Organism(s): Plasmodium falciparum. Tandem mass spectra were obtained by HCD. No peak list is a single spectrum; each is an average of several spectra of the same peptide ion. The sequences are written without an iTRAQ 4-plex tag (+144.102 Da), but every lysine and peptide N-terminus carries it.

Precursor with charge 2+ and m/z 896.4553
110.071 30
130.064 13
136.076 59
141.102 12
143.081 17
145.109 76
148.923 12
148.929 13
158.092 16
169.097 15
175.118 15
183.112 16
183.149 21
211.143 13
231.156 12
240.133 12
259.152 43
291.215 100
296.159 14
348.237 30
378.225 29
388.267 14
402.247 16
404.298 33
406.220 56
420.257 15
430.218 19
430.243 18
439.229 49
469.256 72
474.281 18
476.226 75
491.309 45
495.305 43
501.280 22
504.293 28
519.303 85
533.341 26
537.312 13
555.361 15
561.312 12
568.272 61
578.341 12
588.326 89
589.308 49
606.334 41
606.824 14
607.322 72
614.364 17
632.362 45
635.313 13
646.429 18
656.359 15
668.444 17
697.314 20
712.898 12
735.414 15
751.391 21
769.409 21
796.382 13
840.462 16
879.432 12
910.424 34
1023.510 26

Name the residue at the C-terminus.
Residue: arginine (R).

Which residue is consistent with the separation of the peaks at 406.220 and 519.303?
The spacing of 113.083 matches leucine or isoleucine (L/I), whose residue mass is 113.084.

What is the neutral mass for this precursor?
In daltons, 1790.896, from (m/z − 1.00728) × 2.

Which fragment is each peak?
175.118 y(1)
439.229 y(3)
568.272 y(4)
697.314 y(5)
796.382 y(6)
910.424 y(7)
1023.510 y(8)
259.152 b(1)
406.220 b(2)
519.303 b(3)
606.334 b(4)
158.092 y(1)-NH3
588.326 b(4)-H2O
589.308 b(4)-NH3
751.391 b(5)-H2O
231.156 a(1)
378.225 a(2)
491.309 a(3)
578.341 a(4)
136.076 immonium Y
145.109 cleaved tag

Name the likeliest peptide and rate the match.
1. NFLSYLNVEEYTR - 99%